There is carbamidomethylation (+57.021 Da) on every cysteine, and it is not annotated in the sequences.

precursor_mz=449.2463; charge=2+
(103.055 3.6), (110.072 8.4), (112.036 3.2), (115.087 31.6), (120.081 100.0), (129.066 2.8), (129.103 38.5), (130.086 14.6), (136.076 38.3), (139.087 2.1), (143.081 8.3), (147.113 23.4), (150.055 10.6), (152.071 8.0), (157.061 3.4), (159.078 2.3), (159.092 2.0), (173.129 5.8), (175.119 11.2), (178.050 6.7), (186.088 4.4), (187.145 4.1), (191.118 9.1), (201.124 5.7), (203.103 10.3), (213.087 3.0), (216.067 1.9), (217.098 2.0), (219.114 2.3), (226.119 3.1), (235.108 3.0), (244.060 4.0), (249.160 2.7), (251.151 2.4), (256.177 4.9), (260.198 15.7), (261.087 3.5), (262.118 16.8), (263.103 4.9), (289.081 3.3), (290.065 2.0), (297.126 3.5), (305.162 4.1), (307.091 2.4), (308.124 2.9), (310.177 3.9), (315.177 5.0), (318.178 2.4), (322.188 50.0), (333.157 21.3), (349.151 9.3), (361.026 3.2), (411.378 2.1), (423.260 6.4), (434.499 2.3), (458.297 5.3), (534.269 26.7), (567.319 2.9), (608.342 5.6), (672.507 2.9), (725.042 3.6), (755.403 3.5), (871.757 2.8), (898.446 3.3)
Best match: AAFNAYIK
Posterior probability: 95%
Other contenders: none
Mods: none
Explained intensity: 58%
Bonds covered: 5 of 7
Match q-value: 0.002
From protein: TPM domain-containing protein (TPE_0011, S6A7Q8)
Protein positions: 147-154
Stretches of unproven order: N4-A5
Assigned peaks: 147.11 -> y1, 260.20 -> y2, 423.26 -> y3, 608.34 -> y5, 755.40 -> y6, 143.08 -> b2, 129.10 -> y1-18, 130.09 -> y1-17, 115.09 -> a2, 186.09 -> int(NA), 191.12 -> int(AF-28), 219.11 -> int(AF), 235.11 -> int(AY), 262.12 -> int(FN), 333.16 -> int(AFN), 349.15 -> int(NAY), 120.08 -> immonium F, 136.08 -> immonium Y

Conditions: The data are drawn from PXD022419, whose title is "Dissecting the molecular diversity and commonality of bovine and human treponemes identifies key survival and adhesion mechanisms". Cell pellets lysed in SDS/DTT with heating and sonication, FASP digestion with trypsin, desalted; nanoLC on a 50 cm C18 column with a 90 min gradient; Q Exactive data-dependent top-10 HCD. Proteins were digested with trypsin. The measurements were made on Q Exactive.